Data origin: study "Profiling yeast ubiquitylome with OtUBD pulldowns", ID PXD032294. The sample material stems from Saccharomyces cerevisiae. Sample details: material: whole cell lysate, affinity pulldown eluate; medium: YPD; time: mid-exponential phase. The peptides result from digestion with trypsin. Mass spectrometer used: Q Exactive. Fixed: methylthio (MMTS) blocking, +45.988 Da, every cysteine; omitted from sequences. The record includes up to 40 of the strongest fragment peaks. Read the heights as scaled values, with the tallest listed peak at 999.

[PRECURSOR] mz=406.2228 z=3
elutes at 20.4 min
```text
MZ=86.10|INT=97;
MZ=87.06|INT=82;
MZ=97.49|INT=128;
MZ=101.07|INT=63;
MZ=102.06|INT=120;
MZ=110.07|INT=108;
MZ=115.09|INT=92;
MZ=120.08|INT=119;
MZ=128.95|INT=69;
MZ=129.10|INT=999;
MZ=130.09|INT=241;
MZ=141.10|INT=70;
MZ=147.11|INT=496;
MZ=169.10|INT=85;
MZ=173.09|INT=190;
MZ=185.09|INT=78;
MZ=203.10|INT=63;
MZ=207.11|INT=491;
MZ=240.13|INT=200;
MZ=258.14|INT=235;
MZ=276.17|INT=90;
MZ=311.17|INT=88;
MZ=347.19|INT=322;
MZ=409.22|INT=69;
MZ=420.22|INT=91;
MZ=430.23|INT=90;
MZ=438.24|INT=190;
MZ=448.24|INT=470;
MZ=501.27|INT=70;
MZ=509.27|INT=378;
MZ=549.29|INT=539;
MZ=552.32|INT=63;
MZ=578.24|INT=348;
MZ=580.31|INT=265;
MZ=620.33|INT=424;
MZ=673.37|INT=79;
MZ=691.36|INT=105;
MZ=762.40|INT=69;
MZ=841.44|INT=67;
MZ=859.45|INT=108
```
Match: QTKPAAATTAEK (99%)
Mass error: +0.5 ppm
Protein match: Flavoprotein-like protein YCP4 (YCP4, P25349)
Protein positions: 223-234
Residues whose order the peaks leave open: Q1-K3, A10-E11
Peak assignments:
ion	m/z
a1	101.07
E immonium	102.06
y1-H2O	129.10
y1-NH3	130.09
internal PA-CO	141.10
y1	147.11
internal PA	169.10
internal AT	173.09
internal TT-H2O	185.09
internal TT	203.10
internal PAA	240.13
y2-H2O	258.14
internal PAAA	311.17
y3	347.19
y9^2	430.23
b4-NH3	438.24
y4	448.24
b5-NH3	509.27
y5	549.29
b6-NH3	580.31
y6	620.33
y7	691.36
y8	762.40
y9-H2O	841.44
y9	859.45